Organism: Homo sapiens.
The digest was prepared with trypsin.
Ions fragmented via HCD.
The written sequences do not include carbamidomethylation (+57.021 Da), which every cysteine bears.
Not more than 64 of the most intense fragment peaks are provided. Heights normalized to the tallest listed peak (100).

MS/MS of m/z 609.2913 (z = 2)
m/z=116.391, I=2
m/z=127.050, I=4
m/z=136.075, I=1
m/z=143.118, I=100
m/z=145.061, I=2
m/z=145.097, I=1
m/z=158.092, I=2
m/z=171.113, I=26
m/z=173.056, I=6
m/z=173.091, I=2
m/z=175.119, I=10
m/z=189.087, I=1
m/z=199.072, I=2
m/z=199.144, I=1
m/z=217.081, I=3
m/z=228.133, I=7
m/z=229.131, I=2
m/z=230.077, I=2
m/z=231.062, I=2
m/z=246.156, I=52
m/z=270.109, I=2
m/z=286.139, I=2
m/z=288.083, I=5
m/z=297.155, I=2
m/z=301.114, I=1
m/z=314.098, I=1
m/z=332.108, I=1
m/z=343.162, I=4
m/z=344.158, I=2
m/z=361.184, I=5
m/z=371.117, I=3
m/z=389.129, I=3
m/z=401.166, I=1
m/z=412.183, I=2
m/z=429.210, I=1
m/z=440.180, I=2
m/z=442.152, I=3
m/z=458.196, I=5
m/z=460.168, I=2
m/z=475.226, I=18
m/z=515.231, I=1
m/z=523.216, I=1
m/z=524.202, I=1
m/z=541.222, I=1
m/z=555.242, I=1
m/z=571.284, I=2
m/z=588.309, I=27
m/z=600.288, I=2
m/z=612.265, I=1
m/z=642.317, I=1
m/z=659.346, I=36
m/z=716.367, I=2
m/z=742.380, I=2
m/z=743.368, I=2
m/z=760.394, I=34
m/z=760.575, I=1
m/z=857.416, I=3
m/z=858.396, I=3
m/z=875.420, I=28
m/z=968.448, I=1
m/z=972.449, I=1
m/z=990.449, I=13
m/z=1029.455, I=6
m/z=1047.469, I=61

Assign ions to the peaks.
y1 (175.12), y2 (246.16), y3 (361.18), y4 (475.23), y5 (588.31), y6 (659.35), y7 (760.39), y8 (875.42), y9 (990.45), y10 (1047.47), b2 (171.11), b3 (228.13), b4 (343.16), y1-NH3 (158.09), y2-NH3 (229.13), y3-NH3 (344.16), y5-NH3 (571.28), y6-NH3 (642.32), y7-H2O (742.38), y8-NH3 (858.40), y8-H2O^2 (429.21), y10-H2O (1029.46), y10-H2O^2 (515.23), b5-H2O (440.18), b6-H2O (541.22), b7-H2O (612.27), a2 (143.12), precursor-H2O^2 (600.29), int GD-CO (145.06), int TA-CO (145.10), int GD (173.06), int TA (173.09), int DT-CO (189.09), int DT-H2O (199.07), int DT (217.08), int ND (230.08), int DD (231.06), int LGD (286.14), int GDD (288.08), int NDA (301.11), int DDT-H2O (314.10), int DDT (332.11), int GDDT (389.13), int LGDD (401.17)

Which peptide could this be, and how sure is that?
1. GLGDDTALNDAR (secure)